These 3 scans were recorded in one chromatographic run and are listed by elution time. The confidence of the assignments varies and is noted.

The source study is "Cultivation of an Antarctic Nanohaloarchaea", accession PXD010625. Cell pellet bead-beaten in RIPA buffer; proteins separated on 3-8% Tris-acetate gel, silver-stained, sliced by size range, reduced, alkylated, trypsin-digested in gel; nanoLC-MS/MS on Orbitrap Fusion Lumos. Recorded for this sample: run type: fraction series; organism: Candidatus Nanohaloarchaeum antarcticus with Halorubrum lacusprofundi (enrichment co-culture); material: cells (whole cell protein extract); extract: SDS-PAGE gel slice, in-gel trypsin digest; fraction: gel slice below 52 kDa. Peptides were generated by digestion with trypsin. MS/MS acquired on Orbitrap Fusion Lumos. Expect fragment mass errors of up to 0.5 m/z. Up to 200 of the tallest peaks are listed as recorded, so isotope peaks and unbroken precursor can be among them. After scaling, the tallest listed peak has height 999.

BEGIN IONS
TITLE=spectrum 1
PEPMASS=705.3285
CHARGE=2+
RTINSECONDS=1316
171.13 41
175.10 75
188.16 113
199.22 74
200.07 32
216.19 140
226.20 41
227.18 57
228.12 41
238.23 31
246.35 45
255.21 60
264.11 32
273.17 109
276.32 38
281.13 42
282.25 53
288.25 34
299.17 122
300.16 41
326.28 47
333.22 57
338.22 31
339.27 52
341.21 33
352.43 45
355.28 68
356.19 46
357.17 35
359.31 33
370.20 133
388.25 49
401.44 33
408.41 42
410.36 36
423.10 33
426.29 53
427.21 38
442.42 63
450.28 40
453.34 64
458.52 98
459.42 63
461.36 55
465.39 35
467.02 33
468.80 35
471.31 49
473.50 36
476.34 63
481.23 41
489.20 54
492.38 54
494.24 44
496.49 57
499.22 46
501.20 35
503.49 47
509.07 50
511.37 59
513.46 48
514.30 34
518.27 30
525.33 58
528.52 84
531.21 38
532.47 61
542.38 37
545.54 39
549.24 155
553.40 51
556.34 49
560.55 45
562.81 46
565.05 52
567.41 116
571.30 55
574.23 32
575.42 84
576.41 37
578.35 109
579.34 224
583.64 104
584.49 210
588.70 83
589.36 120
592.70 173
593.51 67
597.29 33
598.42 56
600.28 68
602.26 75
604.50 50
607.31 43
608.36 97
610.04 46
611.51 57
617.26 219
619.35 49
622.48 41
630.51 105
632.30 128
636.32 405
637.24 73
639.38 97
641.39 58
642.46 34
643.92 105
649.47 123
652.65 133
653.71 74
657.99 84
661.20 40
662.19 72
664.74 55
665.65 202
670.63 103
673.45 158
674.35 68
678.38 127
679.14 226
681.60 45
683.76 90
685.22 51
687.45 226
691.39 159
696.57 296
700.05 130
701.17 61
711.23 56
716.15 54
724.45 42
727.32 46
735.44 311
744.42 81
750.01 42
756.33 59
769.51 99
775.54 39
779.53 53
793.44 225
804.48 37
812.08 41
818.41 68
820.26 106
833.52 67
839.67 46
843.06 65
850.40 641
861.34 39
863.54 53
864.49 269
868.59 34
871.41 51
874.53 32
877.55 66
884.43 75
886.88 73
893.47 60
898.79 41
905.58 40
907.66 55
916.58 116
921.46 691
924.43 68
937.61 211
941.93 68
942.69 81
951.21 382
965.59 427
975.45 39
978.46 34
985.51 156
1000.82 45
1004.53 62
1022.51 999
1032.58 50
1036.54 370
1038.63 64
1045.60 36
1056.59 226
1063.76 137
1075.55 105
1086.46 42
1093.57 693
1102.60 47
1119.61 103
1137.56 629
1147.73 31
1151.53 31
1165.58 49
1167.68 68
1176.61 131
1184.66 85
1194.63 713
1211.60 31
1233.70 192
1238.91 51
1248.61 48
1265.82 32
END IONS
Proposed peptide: NTTATADVSSE[Carbamidomethyl]TR
P(correct): 0.60
Fragment assignments: y_1 175.10 | a_2 188.16 | b_2 216.19 | b_3-H2O 299.17 | b_4-H2O 370.20 | b_4 388.25 | b_5-H2O 471.31 | b_5 489.20 | y_4 549.24 | y_5 636.32 | y_5 13C 637.24 | parent-H2O²⁺ 696.57 | y_6 735.44 | y_7 850.40 | b_9 861.34 | y_8 921.46 | y_9-H2O 1004.53 | y_9 1022.51 | y_10-H2O 1075.55 | y_10 1093.57 | y_11-H2O 1176.61 | y_11 1194.63

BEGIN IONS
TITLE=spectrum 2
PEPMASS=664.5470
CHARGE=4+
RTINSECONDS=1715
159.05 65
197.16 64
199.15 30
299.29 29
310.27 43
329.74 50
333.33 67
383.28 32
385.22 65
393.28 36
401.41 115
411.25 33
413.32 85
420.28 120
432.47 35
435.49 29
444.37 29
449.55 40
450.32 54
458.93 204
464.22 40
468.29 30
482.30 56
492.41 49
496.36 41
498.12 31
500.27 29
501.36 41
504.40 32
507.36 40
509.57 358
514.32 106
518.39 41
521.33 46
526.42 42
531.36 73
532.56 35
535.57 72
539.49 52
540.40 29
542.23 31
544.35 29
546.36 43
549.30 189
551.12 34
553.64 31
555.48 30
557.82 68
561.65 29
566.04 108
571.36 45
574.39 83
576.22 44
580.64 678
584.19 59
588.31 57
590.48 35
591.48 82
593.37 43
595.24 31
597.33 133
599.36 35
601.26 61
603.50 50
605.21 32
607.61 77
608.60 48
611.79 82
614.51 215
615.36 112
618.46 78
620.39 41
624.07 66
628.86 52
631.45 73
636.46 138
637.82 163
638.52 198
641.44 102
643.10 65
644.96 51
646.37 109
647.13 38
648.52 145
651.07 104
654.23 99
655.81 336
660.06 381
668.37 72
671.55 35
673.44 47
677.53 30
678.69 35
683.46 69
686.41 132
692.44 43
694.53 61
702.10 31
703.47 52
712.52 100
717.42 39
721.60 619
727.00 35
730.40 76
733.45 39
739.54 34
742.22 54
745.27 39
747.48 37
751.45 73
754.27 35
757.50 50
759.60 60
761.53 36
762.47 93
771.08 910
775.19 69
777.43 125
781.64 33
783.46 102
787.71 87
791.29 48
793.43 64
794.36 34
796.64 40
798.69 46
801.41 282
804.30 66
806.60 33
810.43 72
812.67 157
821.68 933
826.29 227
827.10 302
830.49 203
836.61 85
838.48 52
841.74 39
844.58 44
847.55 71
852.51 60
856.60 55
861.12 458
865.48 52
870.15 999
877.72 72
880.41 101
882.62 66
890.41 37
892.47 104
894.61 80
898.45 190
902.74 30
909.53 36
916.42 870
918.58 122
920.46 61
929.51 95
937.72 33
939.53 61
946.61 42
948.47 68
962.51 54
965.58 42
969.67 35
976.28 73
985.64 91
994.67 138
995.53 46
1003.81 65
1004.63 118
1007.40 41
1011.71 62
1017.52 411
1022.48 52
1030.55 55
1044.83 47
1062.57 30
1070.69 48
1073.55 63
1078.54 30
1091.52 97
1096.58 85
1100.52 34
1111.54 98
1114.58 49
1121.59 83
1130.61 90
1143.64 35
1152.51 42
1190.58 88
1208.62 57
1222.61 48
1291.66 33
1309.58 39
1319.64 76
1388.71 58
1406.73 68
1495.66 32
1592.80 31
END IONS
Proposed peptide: FGAHTTADDPTVYRDDDEVESWK with an M+1 precursor
P(correct): 0.99
Fragment assignments: Imm-W 159.05 | y_2 333.33 | b_8²⁺ 401.41 | b_4 413.32 | y_3 420.28 | b_9²⁺ 458.93 | b_5 514.32 | y_4 549.30 | y_14³⁺ 580.64 | b_6-H2O 597.33 | y_5 648.52 | parent-H2O⁴⁺ 660.06 | b_7 686.41 | y_11-H2O²⁺ 712.52 | y_11²⁺ 721.60 | y_12²⁺ 771.08 | y_6 777.43 | b_8-H2O 783.46 | b_8 801.41 | y_13²⁺ 821.68 | y_22³⁺ 836.61 | y_14-H2O²⁺ 861.12 | y_14²⁺ 870.15 | y_7 892.47 | b_9-H2O 898.45 | b_9 916.42 | y_15-H2O²⁺ 918.58 | y_8 1007.40 | b_11-H2O 1096.58 | b_11 1114.58 | y_19²⁺ 1121.59

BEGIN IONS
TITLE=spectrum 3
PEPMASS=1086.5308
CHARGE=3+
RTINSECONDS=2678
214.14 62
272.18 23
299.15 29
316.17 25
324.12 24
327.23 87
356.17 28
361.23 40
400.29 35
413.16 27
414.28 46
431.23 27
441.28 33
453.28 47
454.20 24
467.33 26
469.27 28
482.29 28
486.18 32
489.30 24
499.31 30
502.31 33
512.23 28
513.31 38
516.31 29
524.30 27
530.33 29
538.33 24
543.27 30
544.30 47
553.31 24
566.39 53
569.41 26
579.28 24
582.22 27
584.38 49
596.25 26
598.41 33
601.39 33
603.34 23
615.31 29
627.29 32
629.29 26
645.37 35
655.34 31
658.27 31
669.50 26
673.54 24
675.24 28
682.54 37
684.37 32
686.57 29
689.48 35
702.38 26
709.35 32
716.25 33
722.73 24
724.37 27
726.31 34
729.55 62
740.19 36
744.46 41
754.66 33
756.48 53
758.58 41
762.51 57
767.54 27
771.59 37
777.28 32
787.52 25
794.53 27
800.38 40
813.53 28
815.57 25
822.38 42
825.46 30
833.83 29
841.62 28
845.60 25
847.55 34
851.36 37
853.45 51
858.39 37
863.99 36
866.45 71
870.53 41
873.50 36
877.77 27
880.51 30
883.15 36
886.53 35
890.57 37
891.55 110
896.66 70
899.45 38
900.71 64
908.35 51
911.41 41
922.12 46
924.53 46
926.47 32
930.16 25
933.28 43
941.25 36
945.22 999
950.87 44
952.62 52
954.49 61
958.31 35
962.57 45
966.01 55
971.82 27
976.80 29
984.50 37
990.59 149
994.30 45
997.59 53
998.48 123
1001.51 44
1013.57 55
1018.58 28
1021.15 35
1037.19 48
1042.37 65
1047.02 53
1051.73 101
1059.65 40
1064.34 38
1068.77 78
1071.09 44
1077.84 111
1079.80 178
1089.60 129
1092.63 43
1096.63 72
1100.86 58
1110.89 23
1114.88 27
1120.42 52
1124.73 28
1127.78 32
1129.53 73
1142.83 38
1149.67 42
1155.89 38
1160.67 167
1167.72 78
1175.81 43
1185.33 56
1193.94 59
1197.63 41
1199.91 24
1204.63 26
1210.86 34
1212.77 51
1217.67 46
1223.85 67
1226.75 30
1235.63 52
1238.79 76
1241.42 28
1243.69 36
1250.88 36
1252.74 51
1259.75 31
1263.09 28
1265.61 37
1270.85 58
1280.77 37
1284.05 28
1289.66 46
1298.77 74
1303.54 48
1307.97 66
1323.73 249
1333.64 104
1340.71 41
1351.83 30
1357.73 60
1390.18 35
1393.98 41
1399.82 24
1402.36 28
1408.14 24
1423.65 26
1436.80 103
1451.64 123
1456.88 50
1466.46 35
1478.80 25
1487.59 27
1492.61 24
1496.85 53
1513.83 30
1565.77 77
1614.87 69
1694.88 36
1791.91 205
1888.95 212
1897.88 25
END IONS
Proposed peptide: VNLWEDLETGPNPPEEIYAVVEC[Carbamidomethyl]LKGER with an M+1 precursor
P(correct): 0.98
Fragment assignments: b_2 214.14 | b_3 327.23 | y_3 361.23 | y_4 489.30 | b_4 513.31 | y_6-H2O 744.46 | y_6 762.51 | b_7 870.53 | y_7-H2O 873.50 | y_7 891.55 | y_16²⁺ 945.22 | y_8 990.59 | y_9 1089.60 | y_10 1160.67 | y_11 1323.73 | y_12 1436.80 | y_13 1565.77 | y_14 1694.88 | y_15 1791.91 | y_16 1888.95